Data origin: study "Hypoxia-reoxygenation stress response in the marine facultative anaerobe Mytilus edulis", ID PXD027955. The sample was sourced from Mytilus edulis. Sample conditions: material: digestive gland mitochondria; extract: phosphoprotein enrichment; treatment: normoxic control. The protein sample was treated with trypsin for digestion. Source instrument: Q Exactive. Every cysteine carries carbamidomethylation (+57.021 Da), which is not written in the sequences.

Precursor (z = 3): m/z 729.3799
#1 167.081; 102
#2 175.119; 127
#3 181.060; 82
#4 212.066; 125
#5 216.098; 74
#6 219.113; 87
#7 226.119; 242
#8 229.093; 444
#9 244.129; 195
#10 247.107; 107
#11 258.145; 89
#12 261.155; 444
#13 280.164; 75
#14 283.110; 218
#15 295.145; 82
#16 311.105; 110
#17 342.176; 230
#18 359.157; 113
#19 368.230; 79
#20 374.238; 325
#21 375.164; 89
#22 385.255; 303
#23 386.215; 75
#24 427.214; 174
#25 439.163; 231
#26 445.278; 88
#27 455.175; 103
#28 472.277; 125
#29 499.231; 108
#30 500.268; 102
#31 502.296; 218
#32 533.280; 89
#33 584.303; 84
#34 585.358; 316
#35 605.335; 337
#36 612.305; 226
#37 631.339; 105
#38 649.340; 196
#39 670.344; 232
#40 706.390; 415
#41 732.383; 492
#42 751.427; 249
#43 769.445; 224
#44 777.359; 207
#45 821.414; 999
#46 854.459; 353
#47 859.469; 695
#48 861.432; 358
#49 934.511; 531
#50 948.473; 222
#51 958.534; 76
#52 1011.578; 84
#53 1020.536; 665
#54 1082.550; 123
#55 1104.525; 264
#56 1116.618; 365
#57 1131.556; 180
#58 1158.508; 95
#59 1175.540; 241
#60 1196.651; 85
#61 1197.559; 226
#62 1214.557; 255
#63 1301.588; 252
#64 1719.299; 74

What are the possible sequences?
IKETLPSLEANEETEQINK [99%]

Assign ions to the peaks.
732.38: y6
261.16: y2
861.43: y7
374.24: y3
585.36: b5
1104.53: y9
751.43: b7-H2O
1175.54: y10
769.45: b7
502.30: y4
244.13: y2-NH3
472.28: b4
359.16: TEQ internal
631.34: y5
1158.51: y10-NH3
1196.65: b11
1011.58: b9

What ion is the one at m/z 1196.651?
m/z 1196.651 = b11; the first 11 residues (IKETLPSLEAN), charge 1+.

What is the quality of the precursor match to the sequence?
Calculation gives m/z 729.3777, hence an error of +3.0 ppm.

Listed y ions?
y2, y3, y4, y5, y6, y7, y9 and y10.

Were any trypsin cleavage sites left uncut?
The enzyme failed to cut after K2, giving a count of 1.